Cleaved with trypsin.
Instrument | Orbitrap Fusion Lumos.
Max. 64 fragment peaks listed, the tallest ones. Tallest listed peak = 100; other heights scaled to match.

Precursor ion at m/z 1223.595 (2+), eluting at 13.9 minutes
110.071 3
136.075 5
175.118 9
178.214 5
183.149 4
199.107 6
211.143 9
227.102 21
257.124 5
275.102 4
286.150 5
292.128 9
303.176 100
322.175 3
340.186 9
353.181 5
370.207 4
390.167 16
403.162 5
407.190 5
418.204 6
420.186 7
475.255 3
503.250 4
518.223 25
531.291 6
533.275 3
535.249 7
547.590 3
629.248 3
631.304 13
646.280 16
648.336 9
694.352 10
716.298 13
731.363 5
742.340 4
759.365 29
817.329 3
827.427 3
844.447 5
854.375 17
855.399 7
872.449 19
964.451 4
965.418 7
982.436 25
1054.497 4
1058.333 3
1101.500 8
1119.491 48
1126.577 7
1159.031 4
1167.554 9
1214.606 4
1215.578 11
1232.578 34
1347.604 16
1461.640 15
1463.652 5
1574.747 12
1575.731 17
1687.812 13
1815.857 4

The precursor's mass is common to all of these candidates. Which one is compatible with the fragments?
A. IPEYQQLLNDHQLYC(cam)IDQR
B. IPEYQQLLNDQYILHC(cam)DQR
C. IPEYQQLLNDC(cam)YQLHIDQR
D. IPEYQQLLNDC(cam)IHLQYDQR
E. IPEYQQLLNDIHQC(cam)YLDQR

Option E. The matched b and y ions number 18 for A, 16 for B, 17 for C, 16 for D and 21 for E.

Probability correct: 0.99
Peak assignments: 110.07 imm(H), 136.08 imm(Y), 175.12 y1, 183.15 a2, 199.11 int. PE-CO, 211.14 b2, 227.10 int. PE, 257.12 int. QQ, 286.15 y2-NH3, 292.13 int. YQ, 303.18 y2, 322.18 b3-H2O, 340.19 b3, 370.21 int. QQL, 390.17 int. PEY, 418.20 y3, 420.19 int. YQQ, 475.26 a4, 503.25 b4, 518.22 int. PEYQ, 531.29 y4, 631.30 b5, 646.28 int. PEYQQ, 694.35 y5, 742.34 b6-NH3, 759.37 b6, 844.45 a7, 854.38 y6, 872.45 b7, 965.42 y7-NH3, 982.44 y7, 1101.50 y8-H2O, 1119.49 y8, 1214.61 b10, 1232.58 y9, 1347.60 y10, 1461.64 y11, 1574.75 y12, 1687.81 y13, 1815.86 y14